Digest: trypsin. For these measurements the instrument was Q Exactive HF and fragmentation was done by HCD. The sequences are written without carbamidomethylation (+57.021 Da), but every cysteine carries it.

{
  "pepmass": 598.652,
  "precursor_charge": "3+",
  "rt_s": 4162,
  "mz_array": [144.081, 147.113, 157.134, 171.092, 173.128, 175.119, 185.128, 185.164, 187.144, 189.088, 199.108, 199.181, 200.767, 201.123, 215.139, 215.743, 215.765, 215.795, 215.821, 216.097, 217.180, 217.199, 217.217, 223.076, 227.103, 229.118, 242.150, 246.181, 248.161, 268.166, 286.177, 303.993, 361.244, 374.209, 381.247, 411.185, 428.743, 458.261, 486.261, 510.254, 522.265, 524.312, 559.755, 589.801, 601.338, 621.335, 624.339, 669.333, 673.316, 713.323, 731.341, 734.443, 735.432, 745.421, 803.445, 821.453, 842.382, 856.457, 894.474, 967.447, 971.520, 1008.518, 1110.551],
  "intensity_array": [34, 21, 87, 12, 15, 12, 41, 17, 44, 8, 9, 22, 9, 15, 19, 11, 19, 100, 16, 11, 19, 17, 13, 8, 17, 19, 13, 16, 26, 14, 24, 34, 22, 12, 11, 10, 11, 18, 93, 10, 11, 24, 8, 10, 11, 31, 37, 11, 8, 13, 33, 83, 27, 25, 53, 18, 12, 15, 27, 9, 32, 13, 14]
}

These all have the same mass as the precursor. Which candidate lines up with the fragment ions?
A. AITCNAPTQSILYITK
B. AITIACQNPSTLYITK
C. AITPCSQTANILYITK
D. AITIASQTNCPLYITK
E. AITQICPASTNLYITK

AITIASQTNCPLYITK, listed as D. The b and y ions that match come to 6 for A, 6 for B, 6 for C, 9 for D and 6 for E.

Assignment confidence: near certain, 99%
Explained peaks: 147.113 y1; 157.134 a2; 185.128 b2; 248.161 y2; 268.166 b3-H2O; 286.177 b3; 361.244 y3; 374.209 int PLY; 381.247 b4-H2O; 524.312 y4; 734.443 y6; 894.474 y7; 1008.518 y8